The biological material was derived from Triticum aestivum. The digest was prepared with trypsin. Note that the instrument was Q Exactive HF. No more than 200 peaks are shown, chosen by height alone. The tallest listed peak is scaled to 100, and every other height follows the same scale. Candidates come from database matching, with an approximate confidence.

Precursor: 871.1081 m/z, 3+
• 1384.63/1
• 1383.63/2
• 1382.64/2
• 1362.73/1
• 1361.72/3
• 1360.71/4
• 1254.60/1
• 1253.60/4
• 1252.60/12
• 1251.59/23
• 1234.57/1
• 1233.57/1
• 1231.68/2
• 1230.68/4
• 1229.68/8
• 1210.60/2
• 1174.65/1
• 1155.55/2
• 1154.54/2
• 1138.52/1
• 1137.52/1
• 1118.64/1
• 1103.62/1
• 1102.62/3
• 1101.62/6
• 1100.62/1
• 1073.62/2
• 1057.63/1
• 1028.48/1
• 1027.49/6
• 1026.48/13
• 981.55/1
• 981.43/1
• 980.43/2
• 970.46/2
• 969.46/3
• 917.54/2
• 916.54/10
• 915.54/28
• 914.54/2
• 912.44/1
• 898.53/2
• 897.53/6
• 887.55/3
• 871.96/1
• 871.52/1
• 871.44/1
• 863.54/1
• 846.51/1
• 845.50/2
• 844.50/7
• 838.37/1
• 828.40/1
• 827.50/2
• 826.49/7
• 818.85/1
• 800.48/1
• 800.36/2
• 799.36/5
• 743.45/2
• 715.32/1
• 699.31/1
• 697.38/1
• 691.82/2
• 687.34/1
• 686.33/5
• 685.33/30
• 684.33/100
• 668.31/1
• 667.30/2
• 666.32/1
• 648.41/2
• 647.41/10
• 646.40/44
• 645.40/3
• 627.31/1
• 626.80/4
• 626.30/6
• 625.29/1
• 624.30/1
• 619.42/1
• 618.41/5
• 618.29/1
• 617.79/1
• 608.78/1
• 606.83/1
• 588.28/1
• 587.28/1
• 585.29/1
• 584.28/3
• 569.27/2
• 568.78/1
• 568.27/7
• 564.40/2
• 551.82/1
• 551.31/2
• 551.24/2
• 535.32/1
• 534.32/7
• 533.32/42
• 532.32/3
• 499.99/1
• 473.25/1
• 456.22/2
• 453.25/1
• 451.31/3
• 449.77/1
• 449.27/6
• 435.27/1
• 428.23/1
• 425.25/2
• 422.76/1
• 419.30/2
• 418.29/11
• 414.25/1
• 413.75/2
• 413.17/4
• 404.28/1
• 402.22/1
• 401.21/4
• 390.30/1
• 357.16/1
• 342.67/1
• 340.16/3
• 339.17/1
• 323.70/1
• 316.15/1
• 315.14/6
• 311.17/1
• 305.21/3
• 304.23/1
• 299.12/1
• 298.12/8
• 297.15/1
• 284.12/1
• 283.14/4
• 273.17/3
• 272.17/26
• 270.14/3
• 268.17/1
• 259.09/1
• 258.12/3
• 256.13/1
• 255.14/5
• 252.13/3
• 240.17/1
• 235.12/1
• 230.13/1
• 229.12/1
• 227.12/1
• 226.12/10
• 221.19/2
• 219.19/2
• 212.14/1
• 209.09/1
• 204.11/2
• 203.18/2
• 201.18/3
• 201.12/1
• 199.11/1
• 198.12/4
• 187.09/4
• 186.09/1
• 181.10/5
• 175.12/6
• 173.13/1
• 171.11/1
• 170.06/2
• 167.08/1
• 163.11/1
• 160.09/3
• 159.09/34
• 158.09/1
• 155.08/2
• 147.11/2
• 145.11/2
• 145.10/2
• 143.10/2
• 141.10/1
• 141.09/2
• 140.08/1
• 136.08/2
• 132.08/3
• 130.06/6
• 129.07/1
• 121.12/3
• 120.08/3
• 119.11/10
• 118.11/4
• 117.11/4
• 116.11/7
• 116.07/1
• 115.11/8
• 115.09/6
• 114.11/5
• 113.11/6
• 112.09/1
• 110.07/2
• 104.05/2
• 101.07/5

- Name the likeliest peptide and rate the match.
  1. [iTRAQ8plex]-IDIPTAWQMPQGGIDPGEEPR | 99%

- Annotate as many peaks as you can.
  175.12 -> y1; 272.17 -> y2; 401.21 -> y3; 587.28 -> y5; 684.33 -> y6; 342.67 -> y6^2; 799.36 -> y7; 912.44 -> y8; 969.46 -> y9; 1026.48 -> y10; 1154.54 -> y11; 1251.59 -> y12; 626.30 -> y12^2; 1382.64 -> y13; 691.82 -> y13^2; 418.29 -> b1; 533.32 -> b2; 646.40 -> b3; 743.45 -> b4; 844.50 -> b5; 915.54 -> b6; 1101.62 -> b7; 1229.68 -> b8; 1360.71 -> b9; 158.09 -> y1-NH3; 255.14 -> y2-NH3; 666.32 -> y6-H2O; 667.30 -> y6-NH3; 1137.52 -> y11-NH3; 1233.57 -> y12-H2O; 1234.57 -> y12-NH3; 617.79 -> y12-NH3^2; 826.49 -> b5-H2O; 897.53 -> b6-H2O; 390.30 -> a1; 618.41 -> a3; 887.55 -> a6; 1073.62 -> a7; 155.08 -> PG internal; 171.11 -> GI internal; 181.10 -> PT-H2O internal; 186.09 -> QG internal; 198.12 -> PQ-CO internal; 199.11 -> PT internal; 201.12 -> DI-CO internal; 226.12 -> PQ internal; 229.12 -> DI internal; 230.13 -> AW-CO internal; 252.13 -> PTA-H2O internal; 258.12 -> AW internal; 259.09 -> EE internal; 270.14 -> PTA internal; 283.14 -> PQG internal; 284.12 -> PGE internal; 315.14 -> WQ internal; 340.16 -> PQGG internal; 357.16 -> QMP internal; 413.17 -> PGEE internal; 453.25 -> PQGGI internal; 456.22 -> PTAW internal; 568.27 -> PQGGID internal; 584.28 -> PTAWQ internal; 715.32 -> PTAWQM internal; 101.07 -> Q immonium; 104.05 -> M immonium; 112.09 -> R-NH3 immonium; 159.09 -> W immonium; 113.11 -> reporter; 114.11 -> reporter; 115.11 -> reporter; 116.11 -> reporter; 117.11 -> reporter; 118.11 -> reporter; 119.11 -> reporter; 121.12 -> reporter; 160.09 -> W immonium+i; 227.12 -> PQ internal+i; 273.17 -> y2+i; 316.15 -> WQ internal+i; 402.22 -> y3+i; 419.30 -> b1+i; 534.32 -> b2+i; 569.27 -> PQGGID internal+i; 588.28 -> y5+i; 626.80 -> y12^2+i; 627.31 -> y12^2+2i; 647.41 -> b3+i; 648.41 -> b3+2i; 668.31 -> y6-NH3+i; 685.33 -> y6+i; 686.33 -> y6+2i; 687.34 -> y6+3i; 800.36 -> y7+i; 827.50 -> b5-H2O+i; 845.50 -> b5+i; 846.51 -> b5+2i; 898.53 -> b6-H2O+i; 916.54 -> b6+i; 917.54 -> b6+2i; 1027.49 -> y10+i; 1028.48 -> y10+2i; 1102.62 -> b7+i; 1103.62 -> b7+2i; 1138.52 -> y11-NH3+i; 1230.68 -> b8+i; 1231.68 -> b8+2i; 1252.60 -> y12+i; 1253.60 -> y12+2i; 1254.60 -> y12+3i; 1361.72 -> b9+i; 1362.73 -> b9+2i; 1383.63 -> y13+i; 1384.63 -> y13+2i

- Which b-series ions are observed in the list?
  b1, b2, b3, b4, b5, b6, b7, b8 and b9.

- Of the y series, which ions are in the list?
  y1, y2, y3, y5, y6, y7, y8, y9, y10, y11, y12 and y13.

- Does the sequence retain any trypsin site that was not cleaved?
  No.

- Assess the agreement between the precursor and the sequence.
  The error is -1.2 ppm relative to the theoretical m/z of 871.1091.